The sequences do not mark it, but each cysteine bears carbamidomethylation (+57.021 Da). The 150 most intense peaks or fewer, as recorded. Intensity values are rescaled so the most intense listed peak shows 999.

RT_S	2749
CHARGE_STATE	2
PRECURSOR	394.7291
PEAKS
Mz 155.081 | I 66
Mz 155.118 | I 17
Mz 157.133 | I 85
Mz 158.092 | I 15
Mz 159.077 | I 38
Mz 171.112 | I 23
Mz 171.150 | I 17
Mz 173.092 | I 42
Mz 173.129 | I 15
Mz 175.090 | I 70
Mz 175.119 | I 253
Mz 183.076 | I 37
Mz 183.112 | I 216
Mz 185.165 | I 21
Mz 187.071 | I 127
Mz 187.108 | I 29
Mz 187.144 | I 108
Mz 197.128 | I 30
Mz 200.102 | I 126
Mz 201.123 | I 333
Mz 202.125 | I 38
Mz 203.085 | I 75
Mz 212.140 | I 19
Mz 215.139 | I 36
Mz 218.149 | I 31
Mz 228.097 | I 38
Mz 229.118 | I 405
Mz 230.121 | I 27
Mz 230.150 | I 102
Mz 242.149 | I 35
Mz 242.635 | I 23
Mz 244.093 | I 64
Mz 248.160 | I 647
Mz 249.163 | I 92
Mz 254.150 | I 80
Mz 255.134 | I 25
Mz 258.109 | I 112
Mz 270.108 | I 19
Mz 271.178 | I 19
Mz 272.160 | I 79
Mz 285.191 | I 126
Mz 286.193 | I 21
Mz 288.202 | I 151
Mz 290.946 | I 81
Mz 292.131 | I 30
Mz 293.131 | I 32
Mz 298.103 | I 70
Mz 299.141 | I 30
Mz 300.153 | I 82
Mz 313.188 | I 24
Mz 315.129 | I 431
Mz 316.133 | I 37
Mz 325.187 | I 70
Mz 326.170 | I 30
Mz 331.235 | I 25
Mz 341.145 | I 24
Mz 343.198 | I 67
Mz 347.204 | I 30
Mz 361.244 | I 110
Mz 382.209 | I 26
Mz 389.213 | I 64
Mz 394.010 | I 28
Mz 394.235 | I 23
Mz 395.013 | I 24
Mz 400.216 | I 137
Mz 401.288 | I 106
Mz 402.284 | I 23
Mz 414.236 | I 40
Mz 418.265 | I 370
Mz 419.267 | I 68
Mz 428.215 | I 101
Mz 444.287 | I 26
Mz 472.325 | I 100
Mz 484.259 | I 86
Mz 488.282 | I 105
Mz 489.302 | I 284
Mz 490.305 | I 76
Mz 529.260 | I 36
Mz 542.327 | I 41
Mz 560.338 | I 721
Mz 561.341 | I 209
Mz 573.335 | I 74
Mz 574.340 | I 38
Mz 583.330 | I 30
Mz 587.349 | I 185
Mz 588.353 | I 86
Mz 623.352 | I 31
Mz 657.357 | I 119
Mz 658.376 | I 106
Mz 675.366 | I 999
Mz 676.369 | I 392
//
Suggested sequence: IDAAGLTK
Confidence: 99%
Alternative assignments: nothing close
Modifications: none
Calculated mass: 787.4440 Da
Precursor mass error: -0.4 ppm
Explained intensity: 67%
Bonds covered: 6 of 7
Order taken from the database: T7-K8
Labelled peaks:
248.160,y2
361.244,y3
418.265,y4
489.302,y5
560.338,y6
675.366,y7
229.118,b2
300.153,b3
428.215,b5
230.150,y2-H2O
542.327,y6-H2O
657.357,y7-H2O
201.123,a2
272.160,a3
400.216,a5
159.077,internal DA-CO
171.112,internal GL
187.071,internal DA
187.144,internal LT-CO
197.128,internal LT-H2O
200.102,internal AAG
215.139,internal LT
242.149,internal AGL
258.109,internal DAA
313.188,internal AAGL
315.129,internal DAAG
343.198,internal AGLT
202.125,a2 isotope
230.121,b2 isotope
249.163,y2 isotope
316.133,internal DAAG isotope
419.267,y4 isotope
490.305,y5 isotope
561.341,y6 isotope
676.369,y7 isotope

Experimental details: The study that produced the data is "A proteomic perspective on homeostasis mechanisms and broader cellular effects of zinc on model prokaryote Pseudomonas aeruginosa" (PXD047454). The sample analysed here came from Pseudomonas aeruginosa PAO1. Conditions of this sample: material: cells; medium: M9 minimal medium; time: 16 h (mid-log phase). Protease for the digest: trypsin. Acquisition instrument: Q Exactive.